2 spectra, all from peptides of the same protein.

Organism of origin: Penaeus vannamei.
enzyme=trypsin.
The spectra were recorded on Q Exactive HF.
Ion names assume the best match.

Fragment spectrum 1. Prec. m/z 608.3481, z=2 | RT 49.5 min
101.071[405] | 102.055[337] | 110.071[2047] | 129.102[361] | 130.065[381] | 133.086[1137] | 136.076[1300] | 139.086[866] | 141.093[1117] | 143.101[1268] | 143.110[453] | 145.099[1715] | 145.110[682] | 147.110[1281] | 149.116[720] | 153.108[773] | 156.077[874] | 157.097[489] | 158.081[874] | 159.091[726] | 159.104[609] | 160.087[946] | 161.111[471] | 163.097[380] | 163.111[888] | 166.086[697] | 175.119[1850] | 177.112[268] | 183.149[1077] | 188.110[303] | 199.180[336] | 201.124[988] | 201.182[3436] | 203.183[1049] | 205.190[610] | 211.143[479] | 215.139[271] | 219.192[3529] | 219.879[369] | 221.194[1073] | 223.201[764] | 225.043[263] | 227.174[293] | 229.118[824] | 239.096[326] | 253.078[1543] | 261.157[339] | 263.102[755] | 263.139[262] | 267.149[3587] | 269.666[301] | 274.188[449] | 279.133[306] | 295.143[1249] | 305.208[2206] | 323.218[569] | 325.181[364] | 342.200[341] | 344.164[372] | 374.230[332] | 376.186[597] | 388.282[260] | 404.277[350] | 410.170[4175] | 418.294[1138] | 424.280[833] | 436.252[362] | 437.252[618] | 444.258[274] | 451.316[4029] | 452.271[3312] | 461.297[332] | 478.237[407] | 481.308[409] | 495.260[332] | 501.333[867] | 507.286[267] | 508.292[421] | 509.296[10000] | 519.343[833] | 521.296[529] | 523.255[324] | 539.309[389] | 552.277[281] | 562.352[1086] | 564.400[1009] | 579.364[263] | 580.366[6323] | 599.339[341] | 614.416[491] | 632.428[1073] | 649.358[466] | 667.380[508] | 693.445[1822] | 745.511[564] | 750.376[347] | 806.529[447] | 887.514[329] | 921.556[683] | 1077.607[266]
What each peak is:
- 451.316: y1
- 580.366: y2
- 693.445: y3
- 806.529: y4
- 921.556: y5
- 295.143: b2
- 410.170: b3
- 523.255: b4
- 562.352: y2-H2O
- 452.271: y5-H2O++
- 267.149: a2
- 495.260: a4
- 599.339: prec-H2O++
- 342.200: int DLL
- 376.186: int FDL
- 102.055: imm(E)
Best candidate: FFDLLEK(itraq8)
P(correct): 0.95

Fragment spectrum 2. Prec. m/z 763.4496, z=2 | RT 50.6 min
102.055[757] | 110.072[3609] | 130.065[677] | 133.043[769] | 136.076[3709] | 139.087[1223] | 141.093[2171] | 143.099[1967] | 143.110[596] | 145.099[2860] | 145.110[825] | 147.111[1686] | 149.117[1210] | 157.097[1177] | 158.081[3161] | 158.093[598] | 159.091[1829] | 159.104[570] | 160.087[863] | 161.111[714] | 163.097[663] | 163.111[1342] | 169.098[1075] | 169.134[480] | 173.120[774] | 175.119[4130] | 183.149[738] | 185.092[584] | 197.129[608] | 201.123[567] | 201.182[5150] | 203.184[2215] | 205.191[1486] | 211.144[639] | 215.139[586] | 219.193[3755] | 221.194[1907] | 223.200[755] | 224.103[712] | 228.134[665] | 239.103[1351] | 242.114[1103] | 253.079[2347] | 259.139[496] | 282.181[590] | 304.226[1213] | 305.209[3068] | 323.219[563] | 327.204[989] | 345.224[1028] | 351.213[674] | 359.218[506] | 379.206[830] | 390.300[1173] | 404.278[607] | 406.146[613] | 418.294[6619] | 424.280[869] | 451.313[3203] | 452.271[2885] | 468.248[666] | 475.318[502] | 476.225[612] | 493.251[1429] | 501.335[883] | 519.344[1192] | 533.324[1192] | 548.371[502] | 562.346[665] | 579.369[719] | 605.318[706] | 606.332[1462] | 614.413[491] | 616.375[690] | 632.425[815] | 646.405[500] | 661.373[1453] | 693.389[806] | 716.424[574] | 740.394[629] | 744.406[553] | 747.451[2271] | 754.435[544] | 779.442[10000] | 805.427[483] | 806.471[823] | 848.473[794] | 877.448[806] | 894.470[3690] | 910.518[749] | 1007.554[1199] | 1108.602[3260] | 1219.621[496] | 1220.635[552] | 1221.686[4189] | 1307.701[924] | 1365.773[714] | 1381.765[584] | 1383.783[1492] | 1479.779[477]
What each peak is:
- 175.119: y1
- 616.375: y5
- 779.442: y6
- 894.470: y7
- 1007.554: y8
- 1108.602: y9
- 418.294: b1
- 519.344: b2
- 632.425: b3
- 747.451: b4
- 910.518: b5
- 158.093: y1-NH3
- 259.139: y2-NH3
- 877.448: y7-NH3
- 501.335: b2-H2O
- 614.413: b3-H2O
- 390.300: a1
- 754.435: prec-H2O++
- 136.076: imm(Y)
Best candidate: (itraq8)-LTLN(deam)YLNLTR
P(correct): 0.99

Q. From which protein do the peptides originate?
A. All-trans-retinol 13,14-reductase (C7M84_025350, A0A3R7MH19).

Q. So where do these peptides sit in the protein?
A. FFDLLEK (197-203), LTLNYLNLTR (423-432).

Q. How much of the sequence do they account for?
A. Coverage by residue: 17 of 615 (3%).